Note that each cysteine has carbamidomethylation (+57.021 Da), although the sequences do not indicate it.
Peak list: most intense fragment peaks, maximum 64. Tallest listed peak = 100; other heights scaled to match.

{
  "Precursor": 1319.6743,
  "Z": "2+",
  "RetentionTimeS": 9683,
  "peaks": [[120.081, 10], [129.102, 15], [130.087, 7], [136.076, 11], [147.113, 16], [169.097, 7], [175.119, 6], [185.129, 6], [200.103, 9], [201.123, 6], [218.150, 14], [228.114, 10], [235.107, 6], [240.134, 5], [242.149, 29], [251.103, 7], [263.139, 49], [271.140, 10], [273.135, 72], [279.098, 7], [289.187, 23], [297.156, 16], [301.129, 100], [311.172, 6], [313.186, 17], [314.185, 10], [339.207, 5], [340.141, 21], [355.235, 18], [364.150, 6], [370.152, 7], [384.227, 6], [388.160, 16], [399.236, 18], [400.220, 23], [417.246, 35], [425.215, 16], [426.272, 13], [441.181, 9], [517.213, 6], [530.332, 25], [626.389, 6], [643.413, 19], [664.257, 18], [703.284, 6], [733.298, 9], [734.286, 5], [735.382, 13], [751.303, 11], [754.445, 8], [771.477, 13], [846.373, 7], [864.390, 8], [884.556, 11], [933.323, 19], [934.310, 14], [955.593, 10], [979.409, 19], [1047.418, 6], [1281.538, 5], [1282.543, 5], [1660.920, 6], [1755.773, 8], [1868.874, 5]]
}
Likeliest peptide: HYSFESLDTSNTTSLALQLIQAAK (confidence 0.99)
Mods: none; Chemical formula: C116H184N30O40; Precursor error: +2.1 ppm; Matched intensity: 71%; Bonds covered: 15 of 23; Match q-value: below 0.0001; Species: Proteus mirabilis; Measured neutral mass: 2637.334 Da
Fragment matches: 120.08 (imm F) | 129.10 (y1-H2O) | 130.09 (y1-NH3) | 136.08 (imm Y) | 147.11 (y1) | 185.13 (internal-LA) | 200.10 (internal-QA) | 201.12 (y2-NH3) | 218.15 (y2) | 235.11 (internal-SF) | 242.15 (internal-LQ) | 251.10 (internal-YS) | 271.14 (internal-QAA) | 273.14 (a2) | 289.19 (y3) | 301.13 (b2) | 313.19 (internal-ALQ) | 355.24 (internal-LQL) | 364.15 (internal-SFE) | 370.15 (b3-H2O) | 384.23 (internal-IQAA) | 388.16 (b3) | 399.24 (y4-H2O) | 400.22 (y4-NH3) | 417.25 (y4) | 426.27 (internal-LALQ) | 517.21 (b4-H2O) | 530.33 (y5) | 626.39 (y6-NH3) | 643.41 (y6) | 733.30 (b6-H2O) | 751.30 (b6) | 754.45 (y7-NH3) | 771.48 (y7) | 846.37 (b7-H2O) | 864.39 (b7) | 884.56 (y8) | 955.59 (y9) | 979.41 (b8) | 1281.54 (b11) | 1282.54 (b11 13C)

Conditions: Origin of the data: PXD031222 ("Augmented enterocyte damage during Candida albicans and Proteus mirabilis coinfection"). Species in the dataset: Candida albicans and Proteus mirabilis HI4320. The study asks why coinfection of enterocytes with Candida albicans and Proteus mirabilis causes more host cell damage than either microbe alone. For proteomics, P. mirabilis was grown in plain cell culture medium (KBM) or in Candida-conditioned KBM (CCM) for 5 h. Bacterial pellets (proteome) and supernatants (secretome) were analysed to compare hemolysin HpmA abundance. Digestion was done with trypsin. Run on Q Exactive HF.